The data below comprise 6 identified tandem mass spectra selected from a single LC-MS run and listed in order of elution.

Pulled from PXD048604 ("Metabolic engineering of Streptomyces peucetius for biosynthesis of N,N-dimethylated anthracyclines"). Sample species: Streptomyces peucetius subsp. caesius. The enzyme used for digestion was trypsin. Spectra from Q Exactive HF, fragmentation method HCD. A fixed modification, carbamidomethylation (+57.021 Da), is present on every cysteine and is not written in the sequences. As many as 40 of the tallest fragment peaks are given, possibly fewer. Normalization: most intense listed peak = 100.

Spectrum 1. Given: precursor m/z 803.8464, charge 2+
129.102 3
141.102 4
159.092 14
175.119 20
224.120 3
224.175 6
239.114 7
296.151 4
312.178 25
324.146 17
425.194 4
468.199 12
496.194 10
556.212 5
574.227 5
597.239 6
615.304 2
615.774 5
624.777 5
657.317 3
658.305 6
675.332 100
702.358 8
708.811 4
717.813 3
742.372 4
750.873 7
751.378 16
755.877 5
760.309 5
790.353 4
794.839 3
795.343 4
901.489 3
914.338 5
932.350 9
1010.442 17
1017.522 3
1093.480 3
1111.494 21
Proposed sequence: GDWHTGYDPHEHR 99%
Assigned peaks: y1+ at 175.119, y2+ at 312.178, y5+ at 675.332, y6+ at 790.353, y8+ at 1010.442, y9+ at 1111.494, y10++ at 624.777, y11++ at 717.813, b4+ at 496.194, b5+ at 597.239, b8+ at 932.350, y5-H2O+ at 657.317, y5-NH3+ at 658.305, y9-H2O+ at 1093.480, y10-H2O++ at 615.774, y11-H2O++ at 708.811, b8-H2O+ at 914.338, a4+ at 468.199, p-H2O++ at 794.839, internal-HT at 239.114, internal-WH-CO at 296.151, internal-WH at 324.146, internal-WHT at 425.194, immonium W at 159.092, p-H2O++ 13C at 795.343

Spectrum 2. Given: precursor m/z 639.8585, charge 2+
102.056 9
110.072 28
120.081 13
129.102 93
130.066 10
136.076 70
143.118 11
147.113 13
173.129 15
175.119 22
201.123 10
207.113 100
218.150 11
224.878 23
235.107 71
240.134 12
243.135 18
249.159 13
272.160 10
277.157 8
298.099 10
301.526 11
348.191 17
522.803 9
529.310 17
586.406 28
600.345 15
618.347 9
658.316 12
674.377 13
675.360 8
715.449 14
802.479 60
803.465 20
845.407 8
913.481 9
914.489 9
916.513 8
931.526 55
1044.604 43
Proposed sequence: AYLESEGLLRK 99%
Assigned peaks: y1+ at 147.113, y5+ at 586.406, y6+ at 715.449, y7+ at 802.479, y8+ at 931.526, y9+ at 1044.604, y9++ at 522.803, b2+ at 235.107, b3+ at 348.191, y1-H2O+ at 129.102, y8-NH3+ at 914.489, b8-H2O+ at 845.407, a2+ at 207.113, internal-LE at 243.135, internal-YL-CO at 249.159, internal-YL at 277.157, immonium E at 102.056, immonium Y at 136.076

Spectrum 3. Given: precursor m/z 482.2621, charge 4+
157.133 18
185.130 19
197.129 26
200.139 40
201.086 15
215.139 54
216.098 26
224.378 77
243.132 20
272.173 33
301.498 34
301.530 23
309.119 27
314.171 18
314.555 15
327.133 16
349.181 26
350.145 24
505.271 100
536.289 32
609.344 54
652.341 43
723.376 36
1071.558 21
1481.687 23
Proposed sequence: IAESQVNIPDHITVHPR 90%
Assigned peaks: y2+ at 272.173, y5+ at 609.344, y9+ at 1071.558, y9++ at 536.289, b2+ at 185.130, b3+ at 314.171, a2+ at 157.133, internal-PDH at 350.145

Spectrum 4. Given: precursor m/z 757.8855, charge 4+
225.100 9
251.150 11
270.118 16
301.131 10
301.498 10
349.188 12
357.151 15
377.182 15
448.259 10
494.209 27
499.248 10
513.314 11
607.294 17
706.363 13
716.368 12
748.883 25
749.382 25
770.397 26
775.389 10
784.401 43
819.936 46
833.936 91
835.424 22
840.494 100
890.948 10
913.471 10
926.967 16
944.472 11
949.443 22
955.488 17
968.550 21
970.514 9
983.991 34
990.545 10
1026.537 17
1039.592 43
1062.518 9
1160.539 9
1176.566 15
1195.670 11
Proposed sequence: RNSVTGTVEARPNNAVWGGLNEVLHSHN 99%
Assigned peaks: y2+ at 270.118, y3+ at 357.151, y4+ at 494.209, y5+ at 607.294, y6+ at 706.363, y8+ at 949.443, y9+ at 1062.518, y11+ at 1176.566, b7+ at 716.368, b9+ at 944.472, b14++ at 748.883, b15++ at 784.401, b16++ at 833.936, b17++ at 926.967, b18++ at 955.488, b19++ at 983.991, b10-H2O++ at 499.248, b15-H2O++ at 775.389, internal-HS at 225.100, internal-LH at 251.150, internal-WGG at 301.131, b14++ 13C at 749.382

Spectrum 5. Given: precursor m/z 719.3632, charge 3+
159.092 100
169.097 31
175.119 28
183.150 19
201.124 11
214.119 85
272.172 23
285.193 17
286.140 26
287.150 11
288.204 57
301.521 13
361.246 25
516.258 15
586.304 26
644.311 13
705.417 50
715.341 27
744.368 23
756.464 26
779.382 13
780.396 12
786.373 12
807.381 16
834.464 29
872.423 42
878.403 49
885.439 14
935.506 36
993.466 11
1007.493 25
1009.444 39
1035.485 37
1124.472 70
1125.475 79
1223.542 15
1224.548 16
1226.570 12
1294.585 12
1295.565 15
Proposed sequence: LDFRPDQYWTEGSTVTLK 90%
Assigned peaks: y3+ at 361.246, y7+ at 705.417, y8+ at 834.464, y9+ at 935.506, b6+ at 744.368, b7+ at 872.423, b8+ at 1035.485, a2+ at 201.124, a8+ at 1007.493, internal-DFRP at 516.258, immonium W at 159.092
Probable second peptide in the scan: AAAVDMYEYFTR (2+, m/z 718.83): y1+ at 175.119, b3+ at 214.119, y5+ at 715.341, y6+ at 878.403, y7+ at 1009.444, y8+ at 1124.472, y9+ at 1223.542, y10+ at 1294.585

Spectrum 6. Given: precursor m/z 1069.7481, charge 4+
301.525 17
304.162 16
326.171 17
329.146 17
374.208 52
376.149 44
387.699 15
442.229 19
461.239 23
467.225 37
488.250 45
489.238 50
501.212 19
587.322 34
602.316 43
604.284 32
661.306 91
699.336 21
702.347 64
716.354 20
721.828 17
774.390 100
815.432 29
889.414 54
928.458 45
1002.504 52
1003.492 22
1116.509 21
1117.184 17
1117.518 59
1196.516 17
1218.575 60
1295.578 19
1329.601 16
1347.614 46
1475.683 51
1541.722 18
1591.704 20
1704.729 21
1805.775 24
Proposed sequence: LDPYLNVDPGTMNPFQHGEVFVTNDGAETDLDIGHYER 90%
Assigned peaks: y2+ at 304.162, y3+ at 467.225, y4+ at 604.284, y5+ at 661.306, y6+ at 774.390, y6++ at 387.699, y7+ at 889.414, y8+ at 1002.504, y9+ at 1117.518, y10+ at 1218.575, y11+ at 1347.614, y13+ at 1475.683, y15+ at 1704.729, y16+ at 1805.775, b3+ at 326.171, b4+ at 489.238, b5+ at 602.316, b6+ at 716.354, b7+ at 815.432, y11-H2O+ at 1329.601, b6-NH3+ at 699.336, a4+ at 461.239, internal-NVD at 329.146, internal-PYL at 374.208, internal-DPY at 376.149, internal-LNVD at 442.229, internal-PYLN at 488.250, internal-PGTMN at 501.212, internal-PYLNV at 587.322, internal-PYLNVD at 702.347